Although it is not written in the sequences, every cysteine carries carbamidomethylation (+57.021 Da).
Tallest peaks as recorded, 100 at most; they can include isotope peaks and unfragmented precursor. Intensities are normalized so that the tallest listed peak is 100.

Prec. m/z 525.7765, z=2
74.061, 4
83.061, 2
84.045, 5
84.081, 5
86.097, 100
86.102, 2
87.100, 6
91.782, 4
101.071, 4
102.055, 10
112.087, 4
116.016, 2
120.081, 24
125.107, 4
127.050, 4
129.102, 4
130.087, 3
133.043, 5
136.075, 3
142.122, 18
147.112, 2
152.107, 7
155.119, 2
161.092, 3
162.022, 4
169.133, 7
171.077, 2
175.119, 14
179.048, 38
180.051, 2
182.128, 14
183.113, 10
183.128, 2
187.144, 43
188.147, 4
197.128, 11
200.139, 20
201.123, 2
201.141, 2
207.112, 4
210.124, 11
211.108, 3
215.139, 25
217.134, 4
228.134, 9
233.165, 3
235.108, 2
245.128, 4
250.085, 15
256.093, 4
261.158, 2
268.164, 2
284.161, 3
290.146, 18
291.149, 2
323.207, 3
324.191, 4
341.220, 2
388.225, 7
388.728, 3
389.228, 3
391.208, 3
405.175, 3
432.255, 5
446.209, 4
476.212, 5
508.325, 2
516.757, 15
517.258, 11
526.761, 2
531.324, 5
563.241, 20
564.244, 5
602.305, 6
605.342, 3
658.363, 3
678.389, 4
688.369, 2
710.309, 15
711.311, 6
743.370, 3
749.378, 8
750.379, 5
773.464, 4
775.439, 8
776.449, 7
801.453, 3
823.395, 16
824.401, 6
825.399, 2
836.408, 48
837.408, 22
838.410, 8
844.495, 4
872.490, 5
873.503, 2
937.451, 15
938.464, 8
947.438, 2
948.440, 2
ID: LTSFRPVAC
Conf.: 90%
Modifications: only the fixed ones | Precursor error: +5.4 ppm | Intensity explained: 51% | Bond coverage: 7 of 8 | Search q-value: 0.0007 | From protein: Beta-crystallin A4 (Cryba4, Q9JJV0) | Organism: Mus musculus | Order not fixed by the main ion series: P6-V7
Interpreted peaks: 86.097 immonium L/I | 836.408 y7 | 187.144 a2 | 179.048 y1 | 215.139 b2 | 120.081 immonium F | 837.408 y7 isotope | 937.451 y8 | 250.085 y2 | 197.128 b2-H2O | 838.410 y7 2nd isotope | 749.378 y6 | 602.305 y5 | 87.100 immonium L/I isotope | 750.379 y6 isotope | 872.490 b8 | 133.043 immonium C(cam) | 74.061 immonium T | 446.209 y4 | 773.464 a7 | 188.147 a2 isotope | 207.112 internal SF-CO | 112.087 immonium R-NH3 | 391.208 internal SFR | 284.161 b3-H2O | 605.342 b5 | 801.453 b7 | 235.108 internal SF | 268.164 internal PVA | 180.051 y1 isotope

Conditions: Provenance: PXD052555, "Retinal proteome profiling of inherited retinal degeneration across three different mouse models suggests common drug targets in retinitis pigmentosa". In terms of species, the sample is from Mus musculus. Experimental condition: material: retina; genotype: Pde6b rd10 homozygous; health: retinitis pigmentosa model; time: postnatal day 38; setting: dark rearing to postnatal day 28, then cyclic light rearing for 9 days; sex: male. Proteolysis: trypsin. Spectra were recorded on Q Exactive using HCD fragmentation.